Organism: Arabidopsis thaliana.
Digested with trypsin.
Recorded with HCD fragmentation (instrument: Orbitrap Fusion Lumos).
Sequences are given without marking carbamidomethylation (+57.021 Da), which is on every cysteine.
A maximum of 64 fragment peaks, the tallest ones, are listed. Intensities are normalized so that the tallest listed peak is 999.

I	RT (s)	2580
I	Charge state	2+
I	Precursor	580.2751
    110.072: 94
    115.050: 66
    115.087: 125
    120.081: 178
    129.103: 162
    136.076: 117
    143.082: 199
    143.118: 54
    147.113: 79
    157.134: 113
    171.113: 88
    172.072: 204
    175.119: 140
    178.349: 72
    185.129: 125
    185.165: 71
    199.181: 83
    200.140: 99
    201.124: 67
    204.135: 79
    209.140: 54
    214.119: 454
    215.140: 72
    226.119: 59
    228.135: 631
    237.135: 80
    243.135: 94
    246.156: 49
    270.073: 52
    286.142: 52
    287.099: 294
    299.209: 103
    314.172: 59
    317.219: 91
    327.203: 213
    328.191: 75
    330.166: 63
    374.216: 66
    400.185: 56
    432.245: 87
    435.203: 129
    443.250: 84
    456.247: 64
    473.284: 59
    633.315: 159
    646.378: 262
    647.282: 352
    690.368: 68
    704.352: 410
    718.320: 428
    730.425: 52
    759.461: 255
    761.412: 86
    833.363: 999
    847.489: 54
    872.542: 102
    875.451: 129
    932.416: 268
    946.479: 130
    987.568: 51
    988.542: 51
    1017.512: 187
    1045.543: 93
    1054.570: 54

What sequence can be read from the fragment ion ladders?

The precursor at m/z 580.2751 with charge 2+ has a neutral mass of 1158.536 Da.

y series | from C-terminus | start H2O + H+ (19.018):
y1 175.119: +156.101 = R
y3 435.203: +260.084 = maybe E + M; order not shown
y5 647.282: +212.079 = maybe D + P; order not shown
y6 718.320: +71.038 = A
y8 932.416: +214.096 = maybe D + V; order not shown
Gap from the last y ion to MH+: 227.13 = maybe A + R, or L/I + N, or Q + V; order not shown

The b series goes from the N-terminus, and its starting value is a proton (1.007):
b 115.050: +114.043 = perhaps N, or G + G
b 228.135: +113.085 = L/I
b 327.203: +99.068 = V

From b 327.203, y 718.320 and the neutral mass: 115.03 = D

Combined: <gap 114.043>LVDA<gap 212.079><gap 260.084>R. These steps give only the mass of each gap. Read L as L or I.

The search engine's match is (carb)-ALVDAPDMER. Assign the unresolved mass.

114.043 = (carb)-A (calculated 114.043)
212.079 = PD (calculated 212.080)
260.084 = ME (calculated 260.083)
Total: 1158.534 Da calculated, 1158.536 Da from the precursor.

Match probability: 0.85
What each peak is: y1 = 175.119 | y3 = 435.203 | y5 = 647.282 | y6 = 718.320 | y8 = 932.416 | b1 = 115.050 | b2 = 228.135 | b3 = 327.203 | a2 = 200.140 | a3 = 299.209 | internal VDA = 286.142